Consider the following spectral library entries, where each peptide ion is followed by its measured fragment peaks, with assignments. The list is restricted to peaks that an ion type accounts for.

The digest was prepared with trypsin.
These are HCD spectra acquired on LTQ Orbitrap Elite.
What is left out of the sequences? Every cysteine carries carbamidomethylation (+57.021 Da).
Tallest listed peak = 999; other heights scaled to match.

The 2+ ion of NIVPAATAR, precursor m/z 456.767
mz 141.102 | y 35 | assignment int PA-CO
mz 169.097 | y 60 | assignment int PA
mz 175.120 | y 47 | assignment y1
mz 200.140 | y 631 | assignment a2
mz 228.135 | y 409 | assignment b2
mz 293.671 | y 188 | assignment y6 2+
mz 327.202 | y 96 | assignment b3
mz 489.284 | y 54 | assignment y5
mz 568.319 | y 40 | assignment y6-H2O
mz 586.332 | y 999 | assignment y6
mz 685.403 | y 328 | assignment y7
Probability: 95%

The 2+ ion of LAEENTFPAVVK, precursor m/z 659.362
mz 120.081 | y 896 | assignment imm F
mz 129.102 | y 709 | assignment y1-H2O
mz 130.086 | y 186 | assignment y1-NH3
mz 147.113 | y 586 | assignment y1
mz 157.134 | y 602 | assignment a2
mz 185.129 | y 891 | assignment b2
mz 246.181 | y 253 | assignment y2
mz 268.164 | y 191 | assignment int PAV
mz 314.171 | y 164 | assignment b3
mz 330.129 | y 130 | assignment int AEE
mz 367.236 | y 145 | assignment int PAVV
mz 443.211 | y 121 | assignment b4
mz 513.343 | y 999 | assignment y5
mz 761.456 | y 413 | assignment y7
mz 875.487 | y 562 | assignment y8
mz 987.522 | y 144 | assignment y9-NH3
mz 1004.533 | y 712 | assignment y9
mz 1055.491 | y 167 | assignment b10-NH3
mz 1133.578 | y 299 | assignment y10
mz 1204.625 | y 283 | assignment y11
Probability: 90%